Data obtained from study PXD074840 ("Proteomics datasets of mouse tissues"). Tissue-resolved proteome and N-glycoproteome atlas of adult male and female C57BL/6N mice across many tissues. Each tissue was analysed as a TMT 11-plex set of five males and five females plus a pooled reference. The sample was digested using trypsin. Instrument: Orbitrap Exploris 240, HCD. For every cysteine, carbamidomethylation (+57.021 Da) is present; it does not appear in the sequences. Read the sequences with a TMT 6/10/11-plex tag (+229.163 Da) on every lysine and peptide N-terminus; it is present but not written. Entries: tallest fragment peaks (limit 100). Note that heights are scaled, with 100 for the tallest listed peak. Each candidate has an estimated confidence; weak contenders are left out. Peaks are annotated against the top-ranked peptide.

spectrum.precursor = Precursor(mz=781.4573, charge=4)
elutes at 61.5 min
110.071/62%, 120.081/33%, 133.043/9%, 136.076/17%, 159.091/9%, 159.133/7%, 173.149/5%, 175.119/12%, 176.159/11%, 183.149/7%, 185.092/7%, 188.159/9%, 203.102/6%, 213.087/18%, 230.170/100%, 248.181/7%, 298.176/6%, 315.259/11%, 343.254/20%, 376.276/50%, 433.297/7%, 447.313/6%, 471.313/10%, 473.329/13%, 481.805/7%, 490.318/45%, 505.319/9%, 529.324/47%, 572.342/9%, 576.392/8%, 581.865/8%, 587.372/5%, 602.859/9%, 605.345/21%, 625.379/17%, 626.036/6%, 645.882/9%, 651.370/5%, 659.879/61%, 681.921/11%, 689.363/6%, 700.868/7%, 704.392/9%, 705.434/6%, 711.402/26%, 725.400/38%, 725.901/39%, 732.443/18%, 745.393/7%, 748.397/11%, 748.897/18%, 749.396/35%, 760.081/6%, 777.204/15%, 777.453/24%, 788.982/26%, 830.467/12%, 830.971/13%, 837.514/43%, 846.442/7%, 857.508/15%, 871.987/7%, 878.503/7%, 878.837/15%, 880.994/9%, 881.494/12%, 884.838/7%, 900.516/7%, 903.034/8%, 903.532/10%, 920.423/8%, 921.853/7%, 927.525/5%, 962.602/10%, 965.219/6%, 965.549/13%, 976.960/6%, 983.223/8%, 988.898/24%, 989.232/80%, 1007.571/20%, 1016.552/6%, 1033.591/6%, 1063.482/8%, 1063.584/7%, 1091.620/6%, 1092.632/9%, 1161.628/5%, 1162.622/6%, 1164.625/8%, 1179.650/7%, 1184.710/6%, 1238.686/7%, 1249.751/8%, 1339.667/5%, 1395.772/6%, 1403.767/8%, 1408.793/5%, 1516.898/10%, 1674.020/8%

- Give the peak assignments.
  230.170: intact tag; 659.879: b8^2; 376.276: y1; 529.324: b6^2; 490.318: y3; 837.514: y12^2; 725.901: b9^2 iso1; 725.400: b9^2; 120.081: immonium F; 788.982: y11^2; 777.453: parent-NH3^4 iso1; 605.345: y4; 343.254: b1; 732.443: y10^2; 625.379: y8^2; 777.204: parent-NH3^4; 878.837: b18^3 iso1; 830.971: b11^2 iso1; 881.494: b12^2 iso1; 830.467: b11^2; 315.259: a1; 681.921: y9^2; 471.313: b2; 962.602: y5; 903.532: y13^2 iso1; 602.859: b7^2; 880.994: b12^2; 581.865: y7^2; 1674.020: y12; 903.034: y13^2; 1249.751: y8; 433.297: y2; 481.805: y5^2; 871.987: b12-H2O^2; 884.838: y19^3; 878.503: b18^3; 1033.591: y15^2; 927.525: y20^3; 651.370: b8-NH3^2

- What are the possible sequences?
  1. LQGGKDFNMPLTISSLKDGGK, very strong, 99%